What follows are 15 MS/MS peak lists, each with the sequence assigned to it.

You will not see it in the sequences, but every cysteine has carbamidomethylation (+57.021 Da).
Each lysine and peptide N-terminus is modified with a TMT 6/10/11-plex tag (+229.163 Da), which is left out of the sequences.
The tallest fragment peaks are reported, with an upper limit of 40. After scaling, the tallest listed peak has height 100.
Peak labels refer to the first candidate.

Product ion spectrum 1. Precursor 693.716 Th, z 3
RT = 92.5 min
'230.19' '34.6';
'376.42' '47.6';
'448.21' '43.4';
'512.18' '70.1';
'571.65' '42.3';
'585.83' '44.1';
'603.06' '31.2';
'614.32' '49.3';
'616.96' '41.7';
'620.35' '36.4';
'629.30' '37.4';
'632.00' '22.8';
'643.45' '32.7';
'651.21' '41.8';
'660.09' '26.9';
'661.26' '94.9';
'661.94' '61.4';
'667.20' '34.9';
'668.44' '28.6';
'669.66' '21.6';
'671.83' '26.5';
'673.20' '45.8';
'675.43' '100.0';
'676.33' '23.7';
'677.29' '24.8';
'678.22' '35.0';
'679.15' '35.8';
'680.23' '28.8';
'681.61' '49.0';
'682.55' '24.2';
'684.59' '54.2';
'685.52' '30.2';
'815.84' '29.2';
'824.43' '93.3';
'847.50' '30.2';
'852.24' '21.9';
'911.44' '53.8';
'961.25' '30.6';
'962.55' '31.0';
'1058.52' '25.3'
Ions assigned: 376.42: y1, 651.21: y3, 847.50: y5, 684.59: b2, 616.96: b6++, 852.24: b10++, 685.52: b2 isotope
Best hit: KPTWTCPVCDK
Est. probability: 90%
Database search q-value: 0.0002 | Species: Homo sapiens | Residues whose order the peaks leave open: K1-P2, T3-C6, P7-V8, C9-D10

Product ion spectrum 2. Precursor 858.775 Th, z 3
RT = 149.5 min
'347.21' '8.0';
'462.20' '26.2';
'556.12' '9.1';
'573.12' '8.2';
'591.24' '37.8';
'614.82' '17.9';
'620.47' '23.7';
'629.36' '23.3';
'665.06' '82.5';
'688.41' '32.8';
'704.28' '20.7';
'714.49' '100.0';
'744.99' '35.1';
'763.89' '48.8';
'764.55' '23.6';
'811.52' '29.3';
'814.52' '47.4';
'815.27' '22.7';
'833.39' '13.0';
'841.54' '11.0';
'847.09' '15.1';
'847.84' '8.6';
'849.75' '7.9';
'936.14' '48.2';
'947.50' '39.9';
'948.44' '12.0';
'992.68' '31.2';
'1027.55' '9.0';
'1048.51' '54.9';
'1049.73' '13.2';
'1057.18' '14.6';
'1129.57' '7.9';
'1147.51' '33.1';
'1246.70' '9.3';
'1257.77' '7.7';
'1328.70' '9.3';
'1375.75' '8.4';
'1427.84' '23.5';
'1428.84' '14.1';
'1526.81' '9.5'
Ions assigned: 347.21: y3, 462.20: y4, 591.24: y5, 704.28: y6, 833.39: y7, 947.50: y8, 1048.51: y9, 1147.51: y10, 1246.70: y11, 811.52: b5, 1027.55: b7, 1257.77: b9, 629.36: b9++, 1328.70: b10, 665.06: b10++, 1427.84: b11, 714.49: b11++, 1526.81: b12, 763.89: b12++, 814.52: b13++, 936.14: b15++, 992.68: b16++, 1057.18: b17++, 815.27: y7-H2O, 1129.57: y10-H2O, 614.82: y11-H2O++, 948.44: y8 isotope, 1428.84: b11 isotope
Best hit: INQLISETEAVVTNELEDGDR
Est. probability: 99%
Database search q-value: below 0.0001 | Species: Homo sapiens | Residues whose order the peaks leave open: I1-I5, S6-E7, T8-E9, G19-R21

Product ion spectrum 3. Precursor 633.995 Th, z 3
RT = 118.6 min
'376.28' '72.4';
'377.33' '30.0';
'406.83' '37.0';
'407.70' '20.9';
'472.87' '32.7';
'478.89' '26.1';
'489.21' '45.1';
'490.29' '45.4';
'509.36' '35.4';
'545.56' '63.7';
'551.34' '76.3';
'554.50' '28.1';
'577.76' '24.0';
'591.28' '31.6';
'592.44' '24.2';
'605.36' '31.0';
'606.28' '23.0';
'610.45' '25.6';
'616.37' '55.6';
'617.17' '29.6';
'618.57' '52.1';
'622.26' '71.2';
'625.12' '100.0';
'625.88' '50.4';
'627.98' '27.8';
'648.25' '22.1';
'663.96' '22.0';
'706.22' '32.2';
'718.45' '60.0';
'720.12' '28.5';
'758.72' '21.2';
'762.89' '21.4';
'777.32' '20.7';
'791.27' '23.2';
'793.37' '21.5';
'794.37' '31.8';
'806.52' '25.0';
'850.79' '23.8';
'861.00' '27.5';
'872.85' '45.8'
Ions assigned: 793.37: y6, 806.52: b5, 554.50: b8++, 551.34: a3
Best hit: YVSINSTLESCELR
Est. probability: 90%
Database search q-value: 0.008 | Species: Homo sapiens | Residues whose order the peaks leave open: Y1-N5, S6-L8, E9-R14

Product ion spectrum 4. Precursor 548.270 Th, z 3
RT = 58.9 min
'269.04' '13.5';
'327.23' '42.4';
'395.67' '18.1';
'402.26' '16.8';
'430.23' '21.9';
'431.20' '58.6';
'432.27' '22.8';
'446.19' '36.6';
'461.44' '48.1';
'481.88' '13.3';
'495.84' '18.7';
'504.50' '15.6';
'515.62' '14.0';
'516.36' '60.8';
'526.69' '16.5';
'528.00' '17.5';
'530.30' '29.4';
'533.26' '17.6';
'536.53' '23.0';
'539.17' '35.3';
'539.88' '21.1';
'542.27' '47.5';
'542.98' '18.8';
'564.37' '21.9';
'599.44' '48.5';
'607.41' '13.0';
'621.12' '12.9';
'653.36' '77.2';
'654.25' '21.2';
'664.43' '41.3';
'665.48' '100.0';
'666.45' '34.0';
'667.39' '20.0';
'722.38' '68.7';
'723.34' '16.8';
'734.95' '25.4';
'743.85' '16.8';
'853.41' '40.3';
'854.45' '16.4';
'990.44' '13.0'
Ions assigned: 402.26: y3, 516.36: y4, 653.36: y5, 327.23: y5++, 395.67: y6++, 461.44: y7++, 599.44: y9++, 446.19: b2, 722.38: b4, 853.41: b5, 990.44: b6, 495.84: b6++, 564.37: b7++, 734.95: b10++, 542.27: parent-H2O+++, 654.25: y5 isotope, 723.34: b4 isotope, 854.45: b5 isotope
Best hit: TDFEMHHNINR
Est. probability: 99%
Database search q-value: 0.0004 | Species: Homo sapiens | Residues whose order the peaks leave open: T1-D2, F3-E4, I9-N10

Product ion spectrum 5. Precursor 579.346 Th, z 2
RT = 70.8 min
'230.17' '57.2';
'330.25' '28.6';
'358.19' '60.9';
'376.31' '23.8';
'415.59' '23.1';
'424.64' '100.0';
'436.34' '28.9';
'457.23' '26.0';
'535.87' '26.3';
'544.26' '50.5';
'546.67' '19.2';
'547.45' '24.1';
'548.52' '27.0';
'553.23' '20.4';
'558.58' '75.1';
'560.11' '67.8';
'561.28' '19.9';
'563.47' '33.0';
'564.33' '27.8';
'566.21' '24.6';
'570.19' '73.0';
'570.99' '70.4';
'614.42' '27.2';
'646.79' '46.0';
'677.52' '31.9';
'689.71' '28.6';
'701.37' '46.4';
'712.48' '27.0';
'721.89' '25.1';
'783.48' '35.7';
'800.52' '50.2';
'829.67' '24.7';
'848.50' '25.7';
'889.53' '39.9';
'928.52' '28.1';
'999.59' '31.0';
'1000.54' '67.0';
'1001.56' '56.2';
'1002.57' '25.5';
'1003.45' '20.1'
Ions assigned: 614.42: y6, 701.37: y7, 800.52: y8, 358.19: b1, 457.23: b2, 544.26: b3, 712.48: b5, 783.48: b6, 330.25: a1, 570.19: parent-H2O++
Best hit: QVSPAASLR
Est. probability: 99%
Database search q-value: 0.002 | Species: Homo sapiens | Residues whose order the peaks leave open: P4-A5, S7-R9

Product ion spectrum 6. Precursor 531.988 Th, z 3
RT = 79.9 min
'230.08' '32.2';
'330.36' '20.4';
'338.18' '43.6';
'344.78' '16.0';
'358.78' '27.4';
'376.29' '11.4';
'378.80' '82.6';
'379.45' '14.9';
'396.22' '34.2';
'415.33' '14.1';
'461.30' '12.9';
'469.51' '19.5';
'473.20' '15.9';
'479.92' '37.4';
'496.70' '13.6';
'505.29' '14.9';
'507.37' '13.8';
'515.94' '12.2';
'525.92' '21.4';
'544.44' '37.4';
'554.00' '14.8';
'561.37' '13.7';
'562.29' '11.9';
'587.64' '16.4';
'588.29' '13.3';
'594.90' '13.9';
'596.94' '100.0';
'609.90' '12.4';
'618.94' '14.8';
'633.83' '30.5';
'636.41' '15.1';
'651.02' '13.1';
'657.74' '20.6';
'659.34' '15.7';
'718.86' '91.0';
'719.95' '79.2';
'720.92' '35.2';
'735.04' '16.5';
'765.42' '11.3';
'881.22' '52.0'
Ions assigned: 376.29: y1, 507.37: y2, 636.41: y3, 765.42: y4, 358.78: b2++, 415.33: b3++, 479.92: b4++, 544.44: b5++, 609.90: b6++
Best hit: KEIEEMK
Est. probability: 98%
Residues whose order the peaks leave open: K1-E2

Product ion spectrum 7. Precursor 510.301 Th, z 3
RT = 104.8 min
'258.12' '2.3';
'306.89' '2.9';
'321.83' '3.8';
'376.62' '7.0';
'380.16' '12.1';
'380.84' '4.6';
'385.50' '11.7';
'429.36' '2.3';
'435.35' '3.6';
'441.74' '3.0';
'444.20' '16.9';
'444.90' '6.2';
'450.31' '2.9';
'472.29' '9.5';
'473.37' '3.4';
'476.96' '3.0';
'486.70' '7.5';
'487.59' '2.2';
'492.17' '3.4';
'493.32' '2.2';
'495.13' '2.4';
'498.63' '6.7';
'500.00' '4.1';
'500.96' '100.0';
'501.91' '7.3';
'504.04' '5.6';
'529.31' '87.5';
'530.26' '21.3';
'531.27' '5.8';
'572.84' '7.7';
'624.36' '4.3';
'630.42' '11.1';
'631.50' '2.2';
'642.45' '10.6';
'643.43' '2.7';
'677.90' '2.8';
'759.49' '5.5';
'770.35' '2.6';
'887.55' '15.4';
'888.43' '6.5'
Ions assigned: 642.45: y6, 321.83: y6++, 385.50: y7++, 450.31: y8++, 630.42: b4, 759.49: b5, 380.16: b5++, 887.55: b6, 444.20: b6++, 677.90: b11++, 500.96: y9++ or b7++, 529.31: b3 or y5, 631.50: b4 isotope, 643.43: y6 isotope, 888.43: b6 isotope
Best hit: AEVTEQLAALVR
Est. probability: 90%
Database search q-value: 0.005 | Species: Homo sapiens | Residues whose order the peaks leave open: A1-T4, L7-V11

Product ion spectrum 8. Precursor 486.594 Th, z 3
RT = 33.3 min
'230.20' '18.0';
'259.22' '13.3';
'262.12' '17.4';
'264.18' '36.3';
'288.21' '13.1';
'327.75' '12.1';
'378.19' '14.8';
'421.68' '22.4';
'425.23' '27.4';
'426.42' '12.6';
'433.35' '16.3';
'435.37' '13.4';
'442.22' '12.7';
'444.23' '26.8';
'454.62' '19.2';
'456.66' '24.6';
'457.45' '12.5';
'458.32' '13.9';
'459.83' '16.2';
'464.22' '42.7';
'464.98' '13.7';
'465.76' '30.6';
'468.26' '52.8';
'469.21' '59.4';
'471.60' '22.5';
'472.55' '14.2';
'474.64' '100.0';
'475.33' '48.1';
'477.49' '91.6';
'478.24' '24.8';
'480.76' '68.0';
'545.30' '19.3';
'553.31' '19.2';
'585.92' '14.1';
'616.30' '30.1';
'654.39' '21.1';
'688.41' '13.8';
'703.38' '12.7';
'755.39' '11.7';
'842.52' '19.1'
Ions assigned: 288.21: y2, 425.23: y3, 553.31: y4, 654.39: y5, 327.75: y5++, 755.39: y6, 378.19: y6++, 842.52: y7, 421.68: y7++, 458.32: b2, 545.30: b3, 616.30: b4, 703.38: b5, 585.92: b9++, 444.23: b7-H2O++, 480.76: parent-H2O+++
Best hit: NNSASTTQHLR
Est. probability: 99%
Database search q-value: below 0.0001 | Species: Homo sapiens | Residues whose order the peaks leave open: N1-N2, L10-R11

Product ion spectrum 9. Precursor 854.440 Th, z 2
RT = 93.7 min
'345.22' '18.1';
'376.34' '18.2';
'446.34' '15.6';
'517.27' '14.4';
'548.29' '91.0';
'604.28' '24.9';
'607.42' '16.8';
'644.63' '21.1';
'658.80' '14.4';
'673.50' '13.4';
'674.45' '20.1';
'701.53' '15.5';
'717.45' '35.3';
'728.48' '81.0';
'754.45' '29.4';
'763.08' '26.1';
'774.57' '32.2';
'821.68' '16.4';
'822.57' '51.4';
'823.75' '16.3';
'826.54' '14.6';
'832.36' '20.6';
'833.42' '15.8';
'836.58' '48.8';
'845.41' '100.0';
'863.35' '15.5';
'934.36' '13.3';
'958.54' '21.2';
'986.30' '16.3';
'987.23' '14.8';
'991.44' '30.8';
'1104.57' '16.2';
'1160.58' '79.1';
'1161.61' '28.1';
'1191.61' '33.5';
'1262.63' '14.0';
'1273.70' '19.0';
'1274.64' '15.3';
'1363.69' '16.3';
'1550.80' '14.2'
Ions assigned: 548.29: y5, 863.35: y8, 934.36: y9, 991.44: y10, 1104.57: y11, 1191.61: y12, 1262.63: y13, 1363.69: y14, 345.22: b1, 446.34: b2, 517.27: b3, 604.28: b4, 717.45: b5, 774.57: b6, 958.54: b8, 1160.58: b10, 673.50: y14-H2O++, 845.41: parent-H2O++, 1161.61: b10 isotope
Best hit: DTASLGAISDNASTR
Est. probability: 99%
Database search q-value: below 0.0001 | Species: Homo sapiens | Residues whose order the peaks leave open: S9-D10, N11-R15

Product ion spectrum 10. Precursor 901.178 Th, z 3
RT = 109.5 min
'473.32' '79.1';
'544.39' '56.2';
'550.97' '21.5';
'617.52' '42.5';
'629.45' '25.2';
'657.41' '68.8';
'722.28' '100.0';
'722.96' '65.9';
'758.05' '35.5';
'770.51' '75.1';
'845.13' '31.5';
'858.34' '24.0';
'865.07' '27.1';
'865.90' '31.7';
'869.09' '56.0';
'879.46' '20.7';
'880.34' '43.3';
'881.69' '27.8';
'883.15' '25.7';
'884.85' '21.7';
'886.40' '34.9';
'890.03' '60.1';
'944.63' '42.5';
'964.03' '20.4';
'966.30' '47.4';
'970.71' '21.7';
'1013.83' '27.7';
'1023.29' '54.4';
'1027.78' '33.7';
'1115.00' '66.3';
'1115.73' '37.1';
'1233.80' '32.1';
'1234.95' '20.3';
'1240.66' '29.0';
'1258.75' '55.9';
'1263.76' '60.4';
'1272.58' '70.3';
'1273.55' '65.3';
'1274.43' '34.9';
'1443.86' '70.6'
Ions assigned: 473.32: y2, 944.63: y4, 1233.80: y6, 617.52: y6++, 1443.86: y8, 758.05: y9++, 845.13: y11++, 966.30: y13++, 1023.29: y14++, 544.39: b3, 657.41: b4, 770.51: b5, 550.97: b8++, 1258.75: b10, 879.46: b14++, 1115.00: b16++, 1240.66: b10-H2O, 629.45: a4, 1234.95: y6 isotope
Best hit: SLNIIENSSAPICENKPK
Est. probability: 99%
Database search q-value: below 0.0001 | Species: Homo sapiens | Residues whose order the peaks leave open: S1-N3, E6-N7, P11-I12, C13-E14, N15-K16, P17-K18

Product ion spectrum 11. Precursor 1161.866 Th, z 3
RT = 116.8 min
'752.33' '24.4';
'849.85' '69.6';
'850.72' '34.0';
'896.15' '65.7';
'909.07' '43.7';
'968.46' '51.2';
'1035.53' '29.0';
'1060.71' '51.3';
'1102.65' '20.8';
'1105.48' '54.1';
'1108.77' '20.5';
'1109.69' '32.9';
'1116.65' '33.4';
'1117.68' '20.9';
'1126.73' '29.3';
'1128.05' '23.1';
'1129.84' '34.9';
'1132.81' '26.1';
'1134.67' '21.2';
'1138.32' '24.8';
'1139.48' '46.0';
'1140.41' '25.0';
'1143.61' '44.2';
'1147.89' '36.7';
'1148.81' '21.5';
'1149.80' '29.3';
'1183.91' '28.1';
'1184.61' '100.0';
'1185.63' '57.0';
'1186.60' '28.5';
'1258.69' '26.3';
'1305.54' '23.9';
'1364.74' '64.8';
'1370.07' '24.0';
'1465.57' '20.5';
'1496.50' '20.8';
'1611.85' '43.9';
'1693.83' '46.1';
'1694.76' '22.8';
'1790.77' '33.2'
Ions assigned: 752.33: y8, 968.46: y10, 1105.48: y11, 1305.54: y13, 1465.57: y14, 1790.77: y17, 1060.71: y20++, 1035.53: b8, 1364.74: b11, 1258.69: b21++, 1611.85: b29++, 896.15: b15++ or y17++, 1693.83: b14 or y16
Best hit: NTTSSESVLTDLSEPEVCSIHSESSGGSDSR
Est. probability: 90%
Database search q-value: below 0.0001 | Species: Homo sapiens | Residues whose order the peaks leave open: N1-V8, L9-D11, L12-E14, P15-V17, S19-I20, S22-E23, S24-D29, S30-R31

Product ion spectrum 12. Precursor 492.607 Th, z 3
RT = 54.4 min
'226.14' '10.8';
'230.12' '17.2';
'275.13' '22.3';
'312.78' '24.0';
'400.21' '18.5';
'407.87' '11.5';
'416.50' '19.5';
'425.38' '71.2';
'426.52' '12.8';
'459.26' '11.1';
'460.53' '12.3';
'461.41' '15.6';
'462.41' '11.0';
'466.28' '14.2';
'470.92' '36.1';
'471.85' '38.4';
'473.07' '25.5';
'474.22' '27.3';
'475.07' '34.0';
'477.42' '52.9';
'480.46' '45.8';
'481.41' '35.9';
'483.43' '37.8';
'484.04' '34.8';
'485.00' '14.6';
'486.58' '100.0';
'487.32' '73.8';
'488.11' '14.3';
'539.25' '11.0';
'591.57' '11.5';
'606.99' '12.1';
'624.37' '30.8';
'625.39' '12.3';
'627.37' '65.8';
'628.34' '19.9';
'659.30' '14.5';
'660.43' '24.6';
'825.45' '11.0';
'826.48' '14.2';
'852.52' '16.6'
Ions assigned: 400.21: y4, 487.32: y5, 624.37: y6, 312.78: y6++, 425.38: y8++, 480.46: b2, 627.37: b3, 852.52: b5, 625.39: y6 isotope, 628.34: b3 isotope
Best hit: HLFPQHSAPGR
Est. probability: 95%
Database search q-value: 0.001 | Species: Homo sapiens | Residues whose order the peaks leave open: H1-L2, P4-Q5, A8-R11

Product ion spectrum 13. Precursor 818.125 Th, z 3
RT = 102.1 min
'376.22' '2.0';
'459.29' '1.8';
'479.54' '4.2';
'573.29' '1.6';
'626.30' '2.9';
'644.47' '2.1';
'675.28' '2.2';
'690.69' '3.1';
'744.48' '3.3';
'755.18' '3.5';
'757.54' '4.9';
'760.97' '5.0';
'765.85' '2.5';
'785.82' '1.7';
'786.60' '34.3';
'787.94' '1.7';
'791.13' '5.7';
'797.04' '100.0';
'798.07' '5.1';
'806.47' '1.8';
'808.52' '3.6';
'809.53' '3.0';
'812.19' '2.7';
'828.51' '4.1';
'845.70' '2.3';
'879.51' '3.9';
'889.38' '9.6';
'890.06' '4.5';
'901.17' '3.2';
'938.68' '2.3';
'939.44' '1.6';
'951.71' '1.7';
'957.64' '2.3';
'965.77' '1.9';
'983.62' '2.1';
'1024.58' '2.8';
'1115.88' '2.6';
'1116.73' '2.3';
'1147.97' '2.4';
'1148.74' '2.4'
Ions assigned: 983.62: y12++, 957.64: b5, 479.54: b5++, 755.18: b10++, 901.17: b12++
Best hit: GTVIKPPVEEYEEM[+15.9949]K
Est. probability: 90%
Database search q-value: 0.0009 | Species: Homo sapiens | Residues whose order the peaks leave open: G1-V3, I4-K5, P6-E10, Y11-E12, E13-K15

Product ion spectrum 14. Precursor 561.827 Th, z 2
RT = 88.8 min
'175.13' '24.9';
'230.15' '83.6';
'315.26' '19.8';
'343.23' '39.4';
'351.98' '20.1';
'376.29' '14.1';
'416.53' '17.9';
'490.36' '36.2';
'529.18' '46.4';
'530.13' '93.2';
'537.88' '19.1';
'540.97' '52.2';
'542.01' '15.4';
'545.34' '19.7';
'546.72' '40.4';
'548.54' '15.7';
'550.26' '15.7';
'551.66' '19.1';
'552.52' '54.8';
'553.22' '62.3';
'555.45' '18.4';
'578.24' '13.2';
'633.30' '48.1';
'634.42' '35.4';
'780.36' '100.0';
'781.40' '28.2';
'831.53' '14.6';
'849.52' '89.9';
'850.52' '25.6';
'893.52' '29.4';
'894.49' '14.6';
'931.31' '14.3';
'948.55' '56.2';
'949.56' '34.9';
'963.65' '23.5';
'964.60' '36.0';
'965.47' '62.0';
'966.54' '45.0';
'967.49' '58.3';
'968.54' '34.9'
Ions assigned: 175.13: y1, 633.30: y6, 780.36: y7, 343.23: b1, 490.36: b2, 849.52: b6, 948.55: b7, 831.53: b6-H2O, 315.26: a1, 553.22: parent-H2O++, 781.40: y7 isotope, 850.52: b6 isotope, 949.56: b7 isotope
Best hit: LFSGSQVR
Est. probability: 99%
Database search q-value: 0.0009 | Species: Homo sapiens | Residues whose order the peaks leave open: S3-Q6

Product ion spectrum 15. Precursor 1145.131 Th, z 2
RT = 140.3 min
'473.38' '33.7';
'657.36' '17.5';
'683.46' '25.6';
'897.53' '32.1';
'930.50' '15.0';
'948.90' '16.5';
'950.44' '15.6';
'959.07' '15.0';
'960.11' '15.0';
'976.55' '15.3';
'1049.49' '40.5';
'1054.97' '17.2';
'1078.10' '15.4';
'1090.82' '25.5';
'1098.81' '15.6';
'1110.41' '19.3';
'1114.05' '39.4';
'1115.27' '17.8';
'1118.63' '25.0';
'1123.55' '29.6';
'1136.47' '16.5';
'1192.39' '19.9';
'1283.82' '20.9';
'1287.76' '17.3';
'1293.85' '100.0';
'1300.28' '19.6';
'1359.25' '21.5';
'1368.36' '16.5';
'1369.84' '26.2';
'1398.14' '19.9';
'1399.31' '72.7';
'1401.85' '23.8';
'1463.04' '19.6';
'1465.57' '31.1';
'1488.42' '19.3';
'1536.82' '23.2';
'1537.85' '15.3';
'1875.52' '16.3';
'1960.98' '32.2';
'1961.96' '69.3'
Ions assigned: 950.44: y8, 1049.49: y9, 1536.82: y14, 1960.98: y18, 1118.63: y10-H2O, 1537.85: y14 isotope
Best hit: VPVLDEGLTSVETYTPAIR
Est. probability: 90%
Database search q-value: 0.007 | Species: Homo sapiens | Residues whose order the peaks leave open: P2-D5, E6-S10, E12-R19

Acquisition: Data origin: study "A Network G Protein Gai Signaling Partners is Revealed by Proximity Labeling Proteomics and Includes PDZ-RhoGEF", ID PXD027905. Sample source (organism): Homo sapiens. The proteins were cleaved with trypsin. Peptides were fragmented with CID and the spectra were recorded on Orbitrap Fusion. Fragment tolerance: 0.5 m/z.